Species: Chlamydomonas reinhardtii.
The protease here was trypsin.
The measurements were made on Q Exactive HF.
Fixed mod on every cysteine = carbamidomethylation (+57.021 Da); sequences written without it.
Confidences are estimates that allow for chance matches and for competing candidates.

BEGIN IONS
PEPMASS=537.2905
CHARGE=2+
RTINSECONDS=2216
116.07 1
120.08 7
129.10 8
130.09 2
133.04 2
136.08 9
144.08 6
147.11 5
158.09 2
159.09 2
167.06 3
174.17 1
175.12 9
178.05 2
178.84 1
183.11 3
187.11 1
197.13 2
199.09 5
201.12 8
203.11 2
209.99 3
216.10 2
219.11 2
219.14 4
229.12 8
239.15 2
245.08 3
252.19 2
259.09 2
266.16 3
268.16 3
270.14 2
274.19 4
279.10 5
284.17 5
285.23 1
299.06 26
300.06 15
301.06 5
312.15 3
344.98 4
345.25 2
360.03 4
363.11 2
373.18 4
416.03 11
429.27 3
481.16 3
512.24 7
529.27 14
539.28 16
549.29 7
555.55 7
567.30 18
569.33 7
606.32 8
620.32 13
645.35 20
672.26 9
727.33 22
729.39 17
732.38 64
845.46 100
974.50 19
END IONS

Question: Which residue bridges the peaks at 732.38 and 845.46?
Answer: Gap 113.08: leucine or isoleucine (L/I), residue mass 113.08.

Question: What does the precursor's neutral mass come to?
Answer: Computed: 1072.566 Da. Method: (m/z − 1.00728) × 2.

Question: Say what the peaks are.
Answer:
- y1 +R, 175.12
- y5, 645.35
- y6 +S, 732.38
- y7 +I, 845.46
- y8 +E, 974.50
- b2 +VE, 229.12
- y1-NH3, 158.09
- a2, 201.12
- imm(W), 159.09

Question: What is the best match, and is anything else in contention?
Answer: VEISGNLWR, 99%

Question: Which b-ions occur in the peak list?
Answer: b2.

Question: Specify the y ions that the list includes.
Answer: y1, y5, y6, y7 and y8.

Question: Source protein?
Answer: Pherophorin domain-containing protein (CHLRE_10g451752v5, A0A2K3DB82), residues 117 to 125.